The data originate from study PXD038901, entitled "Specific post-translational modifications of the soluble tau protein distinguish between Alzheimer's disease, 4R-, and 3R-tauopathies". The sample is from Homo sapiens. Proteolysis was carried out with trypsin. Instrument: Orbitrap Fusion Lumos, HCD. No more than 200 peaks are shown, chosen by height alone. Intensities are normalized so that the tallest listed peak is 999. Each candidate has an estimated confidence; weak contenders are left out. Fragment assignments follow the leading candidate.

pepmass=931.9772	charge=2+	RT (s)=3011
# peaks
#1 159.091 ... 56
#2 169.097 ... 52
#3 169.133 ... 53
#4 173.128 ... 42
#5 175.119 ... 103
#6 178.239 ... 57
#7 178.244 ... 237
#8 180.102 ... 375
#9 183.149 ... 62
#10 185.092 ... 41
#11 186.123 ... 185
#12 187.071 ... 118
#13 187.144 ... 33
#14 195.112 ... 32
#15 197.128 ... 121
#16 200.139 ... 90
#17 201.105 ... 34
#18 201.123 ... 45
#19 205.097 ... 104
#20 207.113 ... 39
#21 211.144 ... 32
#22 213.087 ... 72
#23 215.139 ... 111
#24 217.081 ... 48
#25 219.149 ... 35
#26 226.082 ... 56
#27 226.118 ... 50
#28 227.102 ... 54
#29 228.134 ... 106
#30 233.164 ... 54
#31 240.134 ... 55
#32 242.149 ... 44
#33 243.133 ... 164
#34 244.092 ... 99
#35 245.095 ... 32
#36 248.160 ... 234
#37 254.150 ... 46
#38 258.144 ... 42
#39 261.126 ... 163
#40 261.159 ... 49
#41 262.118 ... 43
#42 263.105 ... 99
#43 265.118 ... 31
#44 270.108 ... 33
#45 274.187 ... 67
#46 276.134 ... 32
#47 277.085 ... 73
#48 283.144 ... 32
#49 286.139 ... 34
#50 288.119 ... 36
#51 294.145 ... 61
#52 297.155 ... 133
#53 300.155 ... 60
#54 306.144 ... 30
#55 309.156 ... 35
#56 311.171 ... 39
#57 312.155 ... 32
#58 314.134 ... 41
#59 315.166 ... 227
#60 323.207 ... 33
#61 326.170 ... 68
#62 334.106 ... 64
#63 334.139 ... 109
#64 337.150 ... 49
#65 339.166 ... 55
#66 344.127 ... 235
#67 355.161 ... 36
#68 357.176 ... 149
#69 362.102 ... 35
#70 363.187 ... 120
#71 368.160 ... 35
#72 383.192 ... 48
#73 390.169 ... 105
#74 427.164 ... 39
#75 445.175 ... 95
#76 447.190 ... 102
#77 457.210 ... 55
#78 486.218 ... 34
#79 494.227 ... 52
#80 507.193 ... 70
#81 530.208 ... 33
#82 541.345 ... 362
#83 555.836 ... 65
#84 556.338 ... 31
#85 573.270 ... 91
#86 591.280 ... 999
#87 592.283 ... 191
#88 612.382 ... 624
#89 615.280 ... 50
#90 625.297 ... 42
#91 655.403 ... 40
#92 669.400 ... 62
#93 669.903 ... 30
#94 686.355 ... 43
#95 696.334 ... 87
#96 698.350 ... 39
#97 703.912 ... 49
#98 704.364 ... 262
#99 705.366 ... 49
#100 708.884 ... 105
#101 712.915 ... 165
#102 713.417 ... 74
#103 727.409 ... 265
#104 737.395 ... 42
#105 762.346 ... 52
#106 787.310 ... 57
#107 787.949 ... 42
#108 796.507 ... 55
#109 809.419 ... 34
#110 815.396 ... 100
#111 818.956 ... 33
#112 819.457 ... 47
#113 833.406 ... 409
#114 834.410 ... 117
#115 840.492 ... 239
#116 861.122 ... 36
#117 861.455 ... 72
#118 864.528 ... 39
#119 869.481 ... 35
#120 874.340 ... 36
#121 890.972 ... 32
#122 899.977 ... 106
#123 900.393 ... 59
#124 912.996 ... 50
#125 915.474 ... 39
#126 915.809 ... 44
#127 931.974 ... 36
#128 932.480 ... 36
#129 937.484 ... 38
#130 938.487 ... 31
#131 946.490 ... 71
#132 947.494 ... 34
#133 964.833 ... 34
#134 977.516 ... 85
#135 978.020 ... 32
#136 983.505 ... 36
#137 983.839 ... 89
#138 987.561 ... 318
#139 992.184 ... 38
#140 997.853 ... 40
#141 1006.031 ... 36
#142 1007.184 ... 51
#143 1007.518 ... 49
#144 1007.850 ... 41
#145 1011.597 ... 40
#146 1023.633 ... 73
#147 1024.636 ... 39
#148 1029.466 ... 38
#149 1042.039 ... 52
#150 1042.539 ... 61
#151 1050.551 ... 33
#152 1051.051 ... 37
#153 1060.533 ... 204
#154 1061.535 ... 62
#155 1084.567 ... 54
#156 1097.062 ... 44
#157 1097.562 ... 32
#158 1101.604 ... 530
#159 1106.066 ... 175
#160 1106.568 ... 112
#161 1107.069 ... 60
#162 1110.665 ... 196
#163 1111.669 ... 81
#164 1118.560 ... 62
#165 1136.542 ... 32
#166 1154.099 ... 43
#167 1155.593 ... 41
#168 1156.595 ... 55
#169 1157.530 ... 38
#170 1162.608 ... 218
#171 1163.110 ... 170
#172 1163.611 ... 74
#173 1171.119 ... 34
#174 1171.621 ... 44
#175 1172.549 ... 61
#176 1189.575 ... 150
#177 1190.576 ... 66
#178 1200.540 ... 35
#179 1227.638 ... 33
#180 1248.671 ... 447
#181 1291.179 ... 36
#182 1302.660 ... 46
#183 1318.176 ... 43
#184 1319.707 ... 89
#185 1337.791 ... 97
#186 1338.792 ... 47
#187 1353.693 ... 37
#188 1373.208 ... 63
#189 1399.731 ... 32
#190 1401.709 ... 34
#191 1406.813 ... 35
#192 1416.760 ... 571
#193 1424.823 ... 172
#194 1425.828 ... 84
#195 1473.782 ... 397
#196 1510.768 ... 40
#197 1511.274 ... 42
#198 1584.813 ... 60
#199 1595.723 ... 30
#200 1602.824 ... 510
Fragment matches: y2 274.187, y5 541.345, y6 612.382, y7 727.409, y8 840.492, y9 987.561, y10 1101.604, y11 1248.671, y12 1319.707, y13 1416.760, y13++ 708.884, y14 1473.782, y14++ 737.395, y15 1602.824, b2 261.126, b3 390.169, b4 447.190, b6 615.280, b7 762.346, b10 1136.542, y10-NH3 1084.567, y13-NH3 1399.731, y15-H2O 1584.813, b2-CH4SO 197.128, b3-CH4SO 326.170, b4-CH4SO 383.192, b7-CH4SO 698.350, precursor-CH4SO++ 899.977, precursor++ 931.974, internal GPA 226.118, internal APA 240.134, internal LDA 300.155, internal M(ox)EG 334.106, internal EGPA 355.161, precursor++ iso1 932.480
Best candidate: IM(ox)EGPAFNFLDAPAVRV
Match probability: 0.99
Modifications: oxidation on M2; Cleavages seen: 12 of 16; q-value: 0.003; Source protein: Pyruvate dehydrogenase E1 component subunit beta, mitochondrial (PDHB, P11177); Protein's organism: Homo sapiens; Observed mass: 1861.940 Da; Residues the ladder does not order: I1-M2, P13-V15, R16-V17